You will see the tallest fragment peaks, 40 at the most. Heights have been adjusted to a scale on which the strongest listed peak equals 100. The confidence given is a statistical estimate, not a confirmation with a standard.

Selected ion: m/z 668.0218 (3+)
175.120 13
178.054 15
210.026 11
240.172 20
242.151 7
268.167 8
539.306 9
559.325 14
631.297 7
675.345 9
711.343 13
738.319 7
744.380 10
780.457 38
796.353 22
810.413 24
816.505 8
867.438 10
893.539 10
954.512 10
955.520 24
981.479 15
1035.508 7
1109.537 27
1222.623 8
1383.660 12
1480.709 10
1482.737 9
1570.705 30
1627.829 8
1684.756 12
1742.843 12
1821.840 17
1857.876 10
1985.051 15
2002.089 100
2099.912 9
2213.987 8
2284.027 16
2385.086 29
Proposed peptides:
1. [+57.0215]-RPLDDGVGNQLGALVHQR - 20%
2. RPLDD[+57.0215]GVGNQLGALVHQR - 5%
3. RPLD[+57.0215]DGVGNQLGALVHQR - 5%
These differ only in where the modification sits.
Neutral mass: 2001.044 Da
Marked peaks (top candidate): 175.12 [y1], 539.31 [y4], 780.46 [y7], 893.54 [y8], 711.34 [b6], 810.41 [b7], 867.44 [b8], 981.48 [b9], 1109.54 [b10], 1222.62 [b11], 242.15 [internal LGA]

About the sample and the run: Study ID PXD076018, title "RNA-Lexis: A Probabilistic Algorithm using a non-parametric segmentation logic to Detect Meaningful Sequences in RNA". The analysed material came from Homo sapiens. Protease: trypsin. Which instrument? Orbitrap Exploris 480. Where isotope peaks gave a fragment's charge, it was converted to its singly charged m/z.